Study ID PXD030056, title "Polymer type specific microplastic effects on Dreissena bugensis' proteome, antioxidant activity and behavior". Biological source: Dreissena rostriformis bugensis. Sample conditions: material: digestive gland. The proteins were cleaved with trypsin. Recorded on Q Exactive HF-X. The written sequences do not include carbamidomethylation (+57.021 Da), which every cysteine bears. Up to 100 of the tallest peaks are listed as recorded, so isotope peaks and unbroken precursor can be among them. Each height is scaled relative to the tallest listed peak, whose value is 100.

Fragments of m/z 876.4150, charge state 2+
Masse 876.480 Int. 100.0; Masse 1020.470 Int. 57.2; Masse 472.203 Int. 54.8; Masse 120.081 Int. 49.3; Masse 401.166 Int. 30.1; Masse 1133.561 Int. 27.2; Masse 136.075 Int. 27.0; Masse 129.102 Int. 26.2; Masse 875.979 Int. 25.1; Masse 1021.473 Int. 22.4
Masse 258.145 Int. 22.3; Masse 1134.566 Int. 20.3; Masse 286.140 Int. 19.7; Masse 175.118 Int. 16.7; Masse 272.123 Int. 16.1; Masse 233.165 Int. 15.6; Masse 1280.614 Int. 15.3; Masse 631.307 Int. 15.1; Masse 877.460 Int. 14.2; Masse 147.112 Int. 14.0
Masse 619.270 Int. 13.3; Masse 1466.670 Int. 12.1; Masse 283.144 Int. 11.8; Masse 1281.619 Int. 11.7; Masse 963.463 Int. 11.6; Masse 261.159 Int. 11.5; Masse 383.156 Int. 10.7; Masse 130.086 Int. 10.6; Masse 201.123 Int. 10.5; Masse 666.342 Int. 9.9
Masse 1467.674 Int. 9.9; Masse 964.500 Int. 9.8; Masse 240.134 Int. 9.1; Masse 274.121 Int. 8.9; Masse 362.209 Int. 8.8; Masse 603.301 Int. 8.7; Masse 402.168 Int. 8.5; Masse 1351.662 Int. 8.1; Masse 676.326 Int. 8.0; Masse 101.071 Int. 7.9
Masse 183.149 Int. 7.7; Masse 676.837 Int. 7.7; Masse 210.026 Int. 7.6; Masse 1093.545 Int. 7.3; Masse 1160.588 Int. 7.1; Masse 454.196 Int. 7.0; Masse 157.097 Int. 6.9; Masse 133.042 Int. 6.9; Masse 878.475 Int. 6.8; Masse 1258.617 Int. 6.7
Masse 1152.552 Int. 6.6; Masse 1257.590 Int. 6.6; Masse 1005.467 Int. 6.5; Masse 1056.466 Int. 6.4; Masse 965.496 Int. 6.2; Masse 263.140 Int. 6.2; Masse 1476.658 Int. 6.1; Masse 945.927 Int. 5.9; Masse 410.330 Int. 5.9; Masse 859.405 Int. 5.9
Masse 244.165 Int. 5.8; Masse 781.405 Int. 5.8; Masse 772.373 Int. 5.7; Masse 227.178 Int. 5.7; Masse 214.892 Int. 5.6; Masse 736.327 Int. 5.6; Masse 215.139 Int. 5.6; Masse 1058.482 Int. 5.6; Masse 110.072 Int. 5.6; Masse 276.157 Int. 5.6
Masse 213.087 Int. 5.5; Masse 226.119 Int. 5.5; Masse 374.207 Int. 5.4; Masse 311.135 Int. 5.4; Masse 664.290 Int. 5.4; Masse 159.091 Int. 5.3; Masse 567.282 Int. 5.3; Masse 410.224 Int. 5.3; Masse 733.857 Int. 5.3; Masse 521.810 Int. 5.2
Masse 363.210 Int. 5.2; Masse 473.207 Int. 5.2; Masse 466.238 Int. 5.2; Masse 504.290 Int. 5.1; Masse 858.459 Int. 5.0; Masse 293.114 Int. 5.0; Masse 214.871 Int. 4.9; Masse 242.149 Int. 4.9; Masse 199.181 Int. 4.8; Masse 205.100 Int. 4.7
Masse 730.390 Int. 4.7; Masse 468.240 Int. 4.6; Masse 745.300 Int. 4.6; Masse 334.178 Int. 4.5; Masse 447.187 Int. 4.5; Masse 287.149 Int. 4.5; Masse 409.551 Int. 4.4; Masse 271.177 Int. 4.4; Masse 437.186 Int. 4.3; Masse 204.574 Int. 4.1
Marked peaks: y1 = 147.112, y2 = 276.157, y7 = 963.463, y8 = 1020.470, y9 = 1133.561, y9++ = 567.282, y10 = 1280.614, y11 = 1351.662, y11++ = 676.326, y12 = 1466.670, y12++ = 733.857, b3 = 286.140, b4 = 401.166, b5 = 472.203, b6 = 619.270, b13 = 1476.658, y1-H2O = 129.102, y1-NH3 = 130.086, y6-NH3 = 859.405, b4-H2O = 383.156, b5-H2O = 454.196, a3 = 258.145, int GV = 157.097, int FI-CO = 233.165, int FI = 261.159, int GVD = 272.123, imm. F = 120.081, imm. W = 159.091, b4 13C = 402.168, b5 13C = 473.207, y8 13C = 1021.473, y9 13C = 1134.566, y10 13C = 1281.619, y12 13C = 1467.674
Suggested sequence: [+42.0106]-SGVDAFIGSWREEEK [secure]
Modified residues: acetylation on the N-terminus | Elemental formula: C77H114N20O27 | Monoisotopic mass: 1750.8162 Da | Mass error: -0.4 ppm | Matched intensity: 50% | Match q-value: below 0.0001 | Measured neutral mass: 1750.815 Da | Order taken from the database: S1-V3, S9-E13